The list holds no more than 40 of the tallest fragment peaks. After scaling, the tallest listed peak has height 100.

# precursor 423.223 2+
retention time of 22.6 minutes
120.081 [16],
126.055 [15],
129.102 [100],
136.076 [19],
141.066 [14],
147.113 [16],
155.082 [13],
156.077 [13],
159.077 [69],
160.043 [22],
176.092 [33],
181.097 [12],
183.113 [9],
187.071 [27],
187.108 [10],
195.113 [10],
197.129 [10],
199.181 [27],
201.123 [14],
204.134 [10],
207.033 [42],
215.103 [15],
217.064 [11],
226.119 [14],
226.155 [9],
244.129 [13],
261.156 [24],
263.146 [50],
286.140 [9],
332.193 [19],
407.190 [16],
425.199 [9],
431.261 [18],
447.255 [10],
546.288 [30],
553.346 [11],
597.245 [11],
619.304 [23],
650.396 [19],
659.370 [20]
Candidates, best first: {"DALDVANK": 0.99}
Theoretical neutral mass: 844.4290 Da
Cleavages seen: 6 of 7
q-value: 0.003
Source protein: Large ribosomal subunit protein uL23 (RPL23A, P62750)
Residues: 145-152
Organism: Homo sapiens
Neutral mass: 844.431 Da
Cleavage: one end was not made by the enzyme
Residues whose order the peaks leave open: D1-A2
Ions assigned:
y1-H2O	129.102
a2	159.077
y5	546.288
b2	187.071
y2	261.156
y6	659.370
y3	332.193
y4	431.261
y1	147.113
y2-NH3	244.129
int. DVA	286.140

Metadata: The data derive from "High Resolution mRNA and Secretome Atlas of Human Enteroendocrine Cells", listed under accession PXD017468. The sample is from Homo sapiens. Experimental condition: material: organoid conditioned medium; treatment: forskolin; dose: 10 µM; time: 24 h secretion after 5 days differentiation; extract: 10 kDa filtrate, endogenous peptides. The protease used was trypsin. Setup: Q Exactive HF, HCD.